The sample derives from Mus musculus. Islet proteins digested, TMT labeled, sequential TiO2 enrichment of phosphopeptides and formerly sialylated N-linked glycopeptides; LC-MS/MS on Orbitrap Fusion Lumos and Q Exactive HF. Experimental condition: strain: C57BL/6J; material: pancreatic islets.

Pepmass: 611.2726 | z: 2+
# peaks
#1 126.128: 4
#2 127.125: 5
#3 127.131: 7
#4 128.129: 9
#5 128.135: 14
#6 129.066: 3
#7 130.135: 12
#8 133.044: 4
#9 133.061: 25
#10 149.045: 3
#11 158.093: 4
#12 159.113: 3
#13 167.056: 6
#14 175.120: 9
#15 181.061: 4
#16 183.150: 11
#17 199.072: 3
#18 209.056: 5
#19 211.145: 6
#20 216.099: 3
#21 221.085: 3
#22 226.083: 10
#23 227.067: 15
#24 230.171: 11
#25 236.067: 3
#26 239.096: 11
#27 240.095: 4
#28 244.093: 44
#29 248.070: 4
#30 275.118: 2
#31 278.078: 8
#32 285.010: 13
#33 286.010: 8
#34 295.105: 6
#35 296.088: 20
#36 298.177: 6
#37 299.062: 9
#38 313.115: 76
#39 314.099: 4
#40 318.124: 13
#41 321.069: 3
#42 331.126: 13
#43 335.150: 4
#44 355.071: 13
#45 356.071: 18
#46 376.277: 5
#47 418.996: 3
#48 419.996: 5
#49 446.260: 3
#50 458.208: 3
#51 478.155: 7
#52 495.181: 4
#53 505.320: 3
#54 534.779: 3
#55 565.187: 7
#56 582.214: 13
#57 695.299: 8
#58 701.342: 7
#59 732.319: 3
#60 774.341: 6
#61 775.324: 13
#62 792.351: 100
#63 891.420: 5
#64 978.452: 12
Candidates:
1. N(+0.98)QSVPLSC(+57.02)C(+57.02)R	0.80
2. NQ(+0.98)SVPLSC(+57.02)C(+57.02)R	0.20
Same sequence; the site is what is uncertain.
Protein match: Tetraspanin-3 (Tspan3, Q9QY33); Protein positions: 167-176; Organism: Mus musculus
What each peak is, assuming the first:
175.120  y1+
335.150  y2+
495.181  y3+
582.214  y4+
695.299  y5+
792.351  y6+
891.420  y7+
978.452  y8+
244.093  b2+
331.126  b3+
158.093  y1-NH3+
318.124  y2-NH3+
478.155  y3-NH3+
565.187  y4-NH3+
774.341  y6-H2O+
775.324  y6-NH3+
226.083  b2-H2O+
227.067  b2-NH3+
313.115  b3-H2O+
314.099  b3-NH3+
216.099  a2+
183.150  internal PL-CO
211.145  internal PL
248.070  internal SC(+57.02)
298.177  internal PLS
321.069  internal C(+57.02)C(+57.02)
458.208  internal PLSC(+57.02)
133.044  imm(C(cam))